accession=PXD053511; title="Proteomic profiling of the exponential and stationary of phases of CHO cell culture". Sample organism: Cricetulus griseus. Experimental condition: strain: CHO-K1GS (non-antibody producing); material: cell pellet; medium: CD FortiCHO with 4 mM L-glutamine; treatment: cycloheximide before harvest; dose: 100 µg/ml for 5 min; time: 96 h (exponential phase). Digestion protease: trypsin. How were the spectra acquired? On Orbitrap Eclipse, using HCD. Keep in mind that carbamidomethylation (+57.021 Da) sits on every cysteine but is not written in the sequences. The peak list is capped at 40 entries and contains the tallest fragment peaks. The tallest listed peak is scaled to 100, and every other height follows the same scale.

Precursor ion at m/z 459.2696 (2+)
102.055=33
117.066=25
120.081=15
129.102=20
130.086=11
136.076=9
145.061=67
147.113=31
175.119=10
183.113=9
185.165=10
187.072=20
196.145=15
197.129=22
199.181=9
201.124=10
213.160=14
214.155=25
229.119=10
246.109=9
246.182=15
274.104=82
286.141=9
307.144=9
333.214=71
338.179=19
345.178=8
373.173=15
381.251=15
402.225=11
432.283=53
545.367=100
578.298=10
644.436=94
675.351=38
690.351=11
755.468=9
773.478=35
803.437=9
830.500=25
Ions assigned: 102.06 is imm. E; 117.07 is a2; 129.10 is y1-H2O; 130.09 is y1-NH3; 145.06 is b2; 147.11 is y1; 185.17 is internal VL-CO; 187.07 is internal GE; 201.12 is internal EV-CO; 213.16 is internal VL; 229.12 is internal EV; 246.11 is a3; 246.18 is y2; 274.10 is b3; 286.14 is internal GEV; 333.21 is y3; 345.18 is a4; 373.17 is b4; 432.28 is y4; 545.37 is y5; 644.44 is y6; 755.47 is y7-H2O; 773.48 is y7; 830.50 is y8
Candidate: SGEVLVSVK
Confidence: very strong, 99%
Other contenders: none close
Elemental formula: C40H72N10O14
Theoretical neutral mass: 916.5229 Da
Precursor error: +1.9 ppm
Backbone bonds with an ion: 8 of 8
Protein: Eukaryotic translation initiation factor 3 subunit I (Eif3i, A0A8C2MPX7)
Residues: 186-194
Organism: Cricetulus griseus
Neutral mass: 916.525 Da
Stretches of unproven order: none